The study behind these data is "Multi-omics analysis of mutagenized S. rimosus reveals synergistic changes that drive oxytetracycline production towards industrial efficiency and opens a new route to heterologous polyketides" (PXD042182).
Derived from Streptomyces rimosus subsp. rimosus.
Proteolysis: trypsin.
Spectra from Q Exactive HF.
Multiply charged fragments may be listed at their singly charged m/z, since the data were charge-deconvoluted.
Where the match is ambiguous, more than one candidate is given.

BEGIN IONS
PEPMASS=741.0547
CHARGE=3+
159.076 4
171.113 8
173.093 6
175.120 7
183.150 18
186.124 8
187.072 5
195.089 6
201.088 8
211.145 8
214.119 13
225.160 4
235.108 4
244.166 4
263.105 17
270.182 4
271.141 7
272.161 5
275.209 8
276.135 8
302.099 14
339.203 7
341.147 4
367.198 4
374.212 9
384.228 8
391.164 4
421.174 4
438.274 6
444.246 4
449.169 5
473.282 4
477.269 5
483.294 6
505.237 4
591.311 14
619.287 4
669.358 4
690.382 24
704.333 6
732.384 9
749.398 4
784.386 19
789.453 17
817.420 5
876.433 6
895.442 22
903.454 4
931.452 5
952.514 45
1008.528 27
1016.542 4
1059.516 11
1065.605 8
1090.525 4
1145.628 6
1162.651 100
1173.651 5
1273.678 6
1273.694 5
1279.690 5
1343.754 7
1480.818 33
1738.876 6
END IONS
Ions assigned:
275.209 y2 +KK
477.269 y4 +SD
591.311 y5 +N
690.382 y6 +V
789.453 y7 +V
952.514 y8 +Y
1065.605 y9 +I
1162.651 y10 +P
1738.876 y15
171.113 b2 +LG
270.182 b3 +V
384.228 b4 +N
483.294 b5 +V
669.358 b7 +DA
784.386 b8 +D
931.452 b9 +F
1059.516 b10 +Q
1145.628 y10-NH3
1273.678 y11-NH3
367.198 b4-NH3
159.076 int(DA-CO)
183.150 int(PI-CO)
186.124 int(VN-CO)
187.072 int(DA)
211.145 int(PI)
214.119 int(VN)
235.108 int(DF-CO)
263.105 int(DF)
271.141 int(GVN)
276.135 int(FQ)
302.099 int(DAD)
339.203 int(QPI)
391.164 int(DFQ)
449.169 int(DADF)
Assignment: LGVNVDADFQPIYVVNSDKK
Estimated confidence: very strong
Other candidates: n/a
Modified residues: none
Chemical formula: C100H157N25O32
Monoisotopic mass: 2220.1426 Da
Precursor error: -0.2 ppm
Cleavages seen: 15 of 19
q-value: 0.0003
Source protein: DNA topoisomerase 1 (topA, A0ABY3Z1Z7)
Organism: Streptomyces rimosus
Observed mass: 2220.142 Da
Order not shown by the fragments: L1-G2, D6-A7, S17-D18